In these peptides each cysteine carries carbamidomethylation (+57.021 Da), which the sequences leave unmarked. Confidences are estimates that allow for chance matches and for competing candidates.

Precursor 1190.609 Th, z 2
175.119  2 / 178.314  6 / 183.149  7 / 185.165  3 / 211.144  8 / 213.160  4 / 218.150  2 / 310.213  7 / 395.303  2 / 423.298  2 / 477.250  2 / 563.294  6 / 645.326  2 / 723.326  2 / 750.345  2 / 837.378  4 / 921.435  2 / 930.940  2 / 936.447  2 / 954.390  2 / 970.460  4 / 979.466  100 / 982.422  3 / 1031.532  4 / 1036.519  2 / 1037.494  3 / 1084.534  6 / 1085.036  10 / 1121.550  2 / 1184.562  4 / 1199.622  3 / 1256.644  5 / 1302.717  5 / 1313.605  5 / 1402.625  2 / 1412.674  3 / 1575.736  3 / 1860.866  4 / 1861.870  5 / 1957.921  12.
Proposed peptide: LVPLPPSTYVEFTVSGTDCVAK (0.99)
Modified residues: only the fixed ones
Calculated mass: 2379.2032 Da
Backbone bonds with an ion: 14 of 21
Source protein: Alpha-2-HS-glycoprotein (AHSG, P02765)
Position in protein: 190-211
Species: Homo sapiens
Precursor neutral mass: 2379.203 Da
Order not fixed by the main ion series: L1-V2, P6-T8, G16-D18, C19-V20, A21-K22
Peak identities: internal PL-CO = 183.149, a2+ = 185.165, internal PL = 211.144, b2+ = 213.160, y2+ = 218.150, b3+ = 310.213, a4+ = 395.303, b4+ = 423.298, y4+ = 477.250, internal PPSTYV = 645.326, y7+ = 750.345, y8+ = 837.378, y17++ = 930.940, y9+ = 936.447, y18-H2O++ = 970.460, y18++ = 979.466, y10+ = 1037.494, y20++ = 1084.534, y20++ isotope = 1085.036, y11+ = 1184.562, y12+ = 1313.605, y13+ = 1412.674, y14+ = 1575.736, y17+ = 1860.866, y17+ isotope = 1861.870, y18+ = 1957.921

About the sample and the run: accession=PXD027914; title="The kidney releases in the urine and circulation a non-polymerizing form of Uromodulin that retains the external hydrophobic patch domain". Organism: Homo sapiens. Recorded for this sample: method: Orbitrap Fusion Lumos, trypsin digest, EThcD. The peptides result from digestion with trypsin. Precursors were fragmented using HCD.